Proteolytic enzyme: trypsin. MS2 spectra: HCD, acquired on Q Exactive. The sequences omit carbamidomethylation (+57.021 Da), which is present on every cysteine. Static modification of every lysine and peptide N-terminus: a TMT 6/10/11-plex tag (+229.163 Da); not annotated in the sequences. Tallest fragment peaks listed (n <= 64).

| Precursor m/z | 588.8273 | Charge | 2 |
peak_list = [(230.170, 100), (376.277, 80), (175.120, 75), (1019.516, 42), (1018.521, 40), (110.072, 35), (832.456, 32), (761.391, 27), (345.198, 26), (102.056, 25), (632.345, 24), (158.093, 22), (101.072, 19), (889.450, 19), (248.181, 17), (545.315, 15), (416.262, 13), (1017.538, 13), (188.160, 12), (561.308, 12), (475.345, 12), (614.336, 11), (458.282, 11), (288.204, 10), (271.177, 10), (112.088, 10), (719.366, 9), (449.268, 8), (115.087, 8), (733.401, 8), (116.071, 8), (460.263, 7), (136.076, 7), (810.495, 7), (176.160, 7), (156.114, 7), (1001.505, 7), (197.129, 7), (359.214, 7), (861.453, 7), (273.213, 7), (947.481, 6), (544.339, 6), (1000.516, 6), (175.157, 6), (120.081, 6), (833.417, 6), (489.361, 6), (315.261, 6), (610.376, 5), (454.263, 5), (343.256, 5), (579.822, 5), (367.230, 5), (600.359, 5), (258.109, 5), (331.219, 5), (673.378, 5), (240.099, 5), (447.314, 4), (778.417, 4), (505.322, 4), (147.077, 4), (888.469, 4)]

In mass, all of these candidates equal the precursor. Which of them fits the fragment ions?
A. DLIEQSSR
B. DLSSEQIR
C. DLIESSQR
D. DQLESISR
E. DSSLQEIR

It is B, DLSSEQIR.

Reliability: high, 99%
Interpreted peaks:
175.120 y1
288.204 y2
416.262 y3
719.366 y6
832.456 y7
345.198 b1
458.282 b2
545.315 b3
632.345 b4
761.391 b5
889.450 b6
158.093 y1-NH3
271.177 y2-NH3
614.336 b4-H2O
861.453 a6
579.822 p-H2O++
101.072 Q immonium
102.056 E immonium
112.088 R-NH3 immonium
230.170 tag ion